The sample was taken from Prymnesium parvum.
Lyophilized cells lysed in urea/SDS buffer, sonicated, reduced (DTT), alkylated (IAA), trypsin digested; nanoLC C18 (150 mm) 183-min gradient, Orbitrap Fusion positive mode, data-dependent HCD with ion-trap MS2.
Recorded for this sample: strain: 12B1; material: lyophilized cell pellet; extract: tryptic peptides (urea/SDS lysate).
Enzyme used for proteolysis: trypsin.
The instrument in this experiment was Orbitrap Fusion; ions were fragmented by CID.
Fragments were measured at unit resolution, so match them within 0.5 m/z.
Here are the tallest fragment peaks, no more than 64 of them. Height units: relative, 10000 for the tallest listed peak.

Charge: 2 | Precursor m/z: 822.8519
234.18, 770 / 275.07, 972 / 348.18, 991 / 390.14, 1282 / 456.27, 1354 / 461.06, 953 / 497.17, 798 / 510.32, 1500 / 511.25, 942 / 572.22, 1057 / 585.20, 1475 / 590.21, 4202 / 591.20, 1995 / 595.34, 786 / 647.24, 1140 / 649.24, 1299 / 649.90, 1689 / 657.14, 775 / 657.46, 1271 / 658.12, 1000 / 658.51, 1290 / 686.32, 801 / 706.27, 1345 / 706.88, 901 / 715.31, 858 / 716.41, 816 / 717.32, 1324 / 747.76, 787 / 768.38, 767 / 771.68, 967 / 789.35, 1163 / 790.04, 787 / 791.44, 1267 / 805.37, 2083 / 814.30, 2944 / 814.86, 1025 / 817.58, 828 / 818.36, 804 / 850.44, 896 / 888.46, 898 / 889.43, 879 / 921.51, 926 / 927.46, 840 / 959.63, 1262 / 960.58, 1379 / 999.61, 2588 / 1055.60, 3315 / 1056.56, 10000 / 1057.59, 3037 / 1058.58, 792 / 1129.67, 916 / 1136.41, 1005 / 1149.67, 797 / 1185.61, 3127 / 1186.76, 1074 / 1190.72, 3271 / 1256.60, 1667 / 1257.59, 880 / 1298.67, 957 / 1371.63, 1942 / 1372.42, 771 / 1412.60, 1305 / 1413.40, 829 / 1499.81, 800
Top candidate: NC[Carbamidomethyl]DAEGPLMM[Oxidation]YISK
Chance of being right: 80%
Lower-ranked matches: NC[Carbamidomethyl]DAEGPLM[Oxidation]MYISK (15%)
Protein: Tr-type G domain-containing protein (AB1Y20_000861, A0AB34K9V7)
Organism: Prymnesium parvum
Observed mass: 1643.689 Da
Matched peaks (top candidate): 234.18 y2 +SK; 510.32 y4 +YI; 657.46 y5 +M[Oxidation]; 1055.60 y9; 686.32 y12++ +DAE; 275.07 b2 +NC[Carbamidomethyl]; 390.14 b3 +D; 461.06 b4 +A; 590.21 b5 +E; 647.24 b6 +G; 572.22 b5-H2O; 591.20 b5 isotope